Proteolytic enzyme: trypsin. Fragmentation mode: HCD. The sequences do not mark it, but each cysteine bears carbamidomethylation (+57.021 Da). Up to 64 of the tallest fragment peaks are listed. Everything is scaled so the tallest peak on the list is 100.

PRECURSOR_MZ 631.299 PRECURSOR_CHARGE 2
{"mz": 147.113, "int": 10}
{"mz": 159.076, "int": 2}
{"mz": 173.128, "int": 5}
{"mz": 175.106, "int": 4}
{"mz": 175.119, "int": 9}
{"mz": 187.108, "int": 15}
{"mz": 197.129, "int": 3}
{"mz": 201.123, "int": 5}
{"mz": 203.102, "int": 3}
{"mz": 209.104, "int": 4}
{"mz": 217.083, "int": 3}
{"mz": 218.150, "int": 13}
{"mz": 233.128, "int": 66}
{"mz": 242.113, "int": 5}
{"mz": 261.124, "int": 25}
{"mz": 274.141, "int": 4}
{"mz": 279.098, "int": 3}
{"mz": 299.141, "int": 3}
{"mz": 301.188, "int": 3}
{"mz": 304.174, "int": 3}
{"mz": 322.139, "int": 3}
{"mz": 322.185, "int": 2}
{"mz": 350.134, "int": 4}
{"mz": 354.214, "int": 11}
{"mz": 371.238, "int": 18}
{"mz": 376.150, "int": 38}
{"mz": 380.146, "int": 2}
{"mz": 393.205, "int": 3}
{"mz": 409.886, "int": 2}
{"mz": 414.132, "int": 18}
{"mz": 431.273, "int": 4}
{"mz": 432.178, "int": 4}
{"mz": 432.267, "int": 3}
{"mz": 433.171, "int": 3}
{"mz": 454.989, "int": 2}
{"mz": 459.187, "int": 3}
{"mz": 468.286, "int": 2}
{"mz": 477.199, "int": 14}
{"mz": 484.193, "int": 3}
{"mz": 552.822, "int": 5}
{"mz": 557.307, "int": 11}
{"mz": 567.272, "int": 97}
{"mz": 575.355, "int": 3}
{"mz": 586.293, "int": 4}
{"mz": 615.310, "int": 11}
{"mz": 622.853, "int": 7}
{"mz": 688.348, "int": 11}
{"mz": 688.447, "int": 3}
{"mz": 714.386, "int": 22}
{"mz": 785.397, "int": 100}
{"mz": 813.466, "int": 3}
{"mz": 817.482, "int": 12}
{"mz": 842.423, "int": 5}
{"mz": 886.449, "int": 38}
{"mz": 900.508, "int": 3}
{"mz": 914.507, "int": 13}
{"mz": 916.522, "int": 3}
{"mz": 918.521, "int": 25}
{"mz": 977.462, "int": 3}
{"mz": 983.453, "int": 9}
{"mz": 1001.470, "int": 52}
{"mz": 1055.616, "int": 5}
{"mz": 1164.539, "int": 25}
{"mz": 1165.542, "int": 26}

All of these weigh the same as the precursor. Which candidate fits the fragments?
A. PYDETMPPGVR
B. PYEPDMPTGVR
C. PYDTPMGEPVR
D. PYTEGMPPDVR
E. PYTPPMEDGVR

PYDTPMGEPVR, labeled C.

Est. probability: 0.99
Ion assignments: 175.119 -> y1; 197.129 -> int. PV; 217.083 -> int. DT; 233.128 -> a2; 261.124 -> b2; 279.098 -> int. YD; 354.214 -> y3-NH3; 371.238 -> y3; 376.150 -> b3; 380.146 -> int. YDT; 393.205 -> y7++; 459.187 -> b4-H2O; 477.199 -> b4; 557.307 -> y5; 688.348 -> y6; 785.397 -> y7; 886.449 -> y8; 983.453 -> y9-H2O; 1001.470 -> y9; 1164.539 -> y10; 1165.542 -> y10 M+1